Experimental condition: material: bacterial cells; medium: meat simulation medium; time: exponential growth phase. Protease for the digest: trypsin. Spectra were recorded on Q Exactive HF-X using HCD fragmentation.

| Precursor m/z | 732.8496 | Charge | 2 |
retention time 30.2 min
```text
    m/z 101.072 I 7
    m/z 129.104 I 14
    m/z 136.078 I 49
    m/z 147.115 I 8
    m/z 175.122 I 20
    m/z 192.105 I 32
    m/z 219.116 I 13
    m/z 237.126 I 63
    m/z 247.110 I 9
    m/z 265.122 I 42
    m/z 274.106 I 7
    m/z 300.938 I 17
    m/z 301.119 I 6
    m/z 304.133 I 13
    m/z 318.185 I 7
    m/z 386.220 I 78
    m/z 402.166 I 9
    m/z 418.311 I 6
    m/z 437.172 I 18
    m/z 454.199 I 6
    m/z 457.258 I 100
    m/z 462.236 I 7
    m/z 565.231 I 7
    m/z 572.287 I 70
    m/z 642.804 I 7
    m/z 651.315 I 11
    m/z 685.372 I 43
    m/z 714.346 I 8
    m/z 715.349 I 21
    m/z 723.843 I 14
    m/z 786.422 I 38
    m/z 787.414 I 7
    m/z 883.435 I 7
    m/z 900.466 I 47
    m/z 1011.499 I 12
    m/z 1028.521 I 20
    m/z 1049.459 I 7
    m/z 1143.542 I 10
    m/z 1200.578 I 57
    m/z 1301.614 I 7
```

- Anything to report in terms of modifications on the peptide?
  Negative.

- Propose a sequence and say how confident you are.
  1) YTGDQNTLDAPNR (confident, 99%)

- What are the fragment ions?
  imm Q (101.07) | imm Y (136.08) | y1 (175.12) | a2 (237.13) | b2-H2O (247.11) | b2 (265.12) | TGD internal (274.11) | GDQ internal (301.12) | b3-H2O (304.13) | y3 (386.22) | TGDQ internal (402.17) | b4 (437.17) | y4 (457.26) | b5 (565.23) | y5 (572.29) | y12-NH3++ (642.80) | y12++ (651.32) | y6 (685.37) | parent-H2O++ (723.84) | y7 (786.42) | y8-NH3 (883.44) | y8 (900.47) | y9-NH3 (1011.50) | y9 (1028.52) | y11 (1200.58)

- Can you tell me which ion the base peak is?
  It is y4 at m/z 457.258: the last 4 residues (APNR), charge 1+.

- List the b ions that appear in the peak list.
  b2, b4 and b5.

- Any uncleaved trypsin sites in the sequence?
  No missed sites.